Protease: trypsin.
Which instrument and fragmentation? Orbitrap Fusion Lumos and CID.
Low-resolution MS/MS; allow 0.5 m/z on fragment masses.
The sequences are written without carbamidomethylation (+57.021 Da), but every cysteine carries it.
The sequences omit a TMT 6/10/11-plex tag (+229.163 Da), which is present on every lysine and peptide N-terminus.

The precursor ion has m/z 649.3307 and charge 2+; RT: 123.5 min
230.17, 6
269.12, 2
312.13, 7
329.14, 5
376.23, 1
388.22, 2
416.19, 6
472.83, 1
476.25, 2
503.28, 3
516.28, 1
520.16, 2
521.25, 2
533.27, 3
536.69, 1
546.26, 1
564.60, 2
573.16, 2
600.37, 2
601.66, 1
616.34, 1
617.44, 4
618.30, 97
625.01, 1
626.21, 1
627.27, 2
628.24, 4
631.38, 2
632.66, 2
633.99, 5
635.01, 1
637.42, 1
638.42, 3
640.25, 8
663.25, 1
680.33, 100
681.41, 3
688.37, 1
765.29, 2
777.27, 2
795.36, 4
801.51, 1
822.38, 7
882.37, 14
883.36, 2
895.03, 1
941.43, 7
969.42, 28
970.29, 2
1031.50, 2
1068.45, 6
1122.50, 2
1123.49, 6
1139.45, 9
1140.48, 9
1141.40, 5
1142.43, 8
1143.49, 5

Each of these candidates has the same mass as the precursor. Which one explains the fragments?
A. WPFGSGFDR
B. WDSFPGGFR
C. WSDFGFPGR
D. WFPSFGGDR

Result: C, WSDFGFPGR. The matched b and y ions number 4 for A, 7 for B, 13 for C and 4 for D.

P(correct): 0.99
Annotated peaks: 312.13: y3-NH3 | 329.14: y3 | 388.22: a1 | 416.19: b1 | 503.28: b2 | 533.27: y5 | 618.30: b3 | 640.25: precursor-H2O++ | 680.33: y6 | 681.41: y6 isotope | 765.29: b4 | 795.36: y7 | 822.38: b5 | 882.37: y8 | 883.36: y8 isotope | 941.43: a6 | 969.42: b6 | 970.29: b6 isotope | 1123.49: b8